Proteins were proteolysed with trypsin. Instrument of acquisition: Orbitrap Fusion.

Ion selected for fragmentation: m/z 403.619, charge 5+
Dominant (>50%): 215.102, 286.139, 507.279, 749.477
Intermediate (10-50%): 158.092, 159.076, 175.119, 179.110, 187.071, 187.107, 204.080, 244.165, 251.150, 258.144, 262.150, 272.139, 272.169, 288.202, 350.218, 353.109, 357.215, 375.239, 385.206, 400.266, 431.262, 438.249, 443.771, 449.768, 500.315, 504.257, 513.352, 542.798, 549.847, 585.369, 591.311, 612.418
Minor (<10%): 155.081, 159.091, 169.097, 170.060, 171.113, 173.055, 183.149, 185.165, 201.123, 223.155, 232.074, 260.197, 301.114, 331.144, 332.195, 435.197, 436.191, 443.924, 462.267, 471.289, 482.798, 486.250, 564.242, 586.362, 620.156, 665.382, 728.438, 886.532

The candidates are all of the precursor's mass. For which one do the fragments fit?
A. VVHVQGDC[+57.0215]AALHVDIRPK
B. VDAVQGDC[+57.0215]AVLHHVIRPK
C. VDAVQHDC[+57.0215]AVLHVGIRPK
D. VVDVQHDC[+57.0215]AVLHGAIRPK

Pick B, VDAVQGDC[+57.0215]AVLHHVIRPK. A count of matched b and y ions gives 4 for A, 16 for B, 6 for C and 3 for D.

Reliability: 0.99
Matched peaks: 244.165 (y2 +PK), 400.266 (y3 +R), 513.352 (y4 +I), 612.418 (y5 +V), 749.477 (y6 +H), 375.239 (y6 2+), 886.532 (y7 +H), 443.771 (y7 2+), 500.315 (y8 2+ +L), 549.847 (y9 2+ +V), 585.369 (y10 2+ +A), 665.382 (y11 2+ +C[+57.0215]), 443.924 (y11 3+), 215.102 (b2 +VD), 286.139 (b3 +A), 385.206 (b4 +V), 187.107 (a2), 258.144 (a3), 357.215 (a4), 159.076 (int(DA-CO)), 171.113 (int(AV)), 173.055 (int(GD)), 187.071 (int(DA)), 204.080 (int(C[+57.0215]A-CO)), 223.155 (int(LH-CO)), 232.074 (int(C[+57.0215]A)), 251.150 (int(LH)), 301.114 (int(QGD)), 331.144 (int(C[+57.0215]AV)), 350.218 (int(VLH))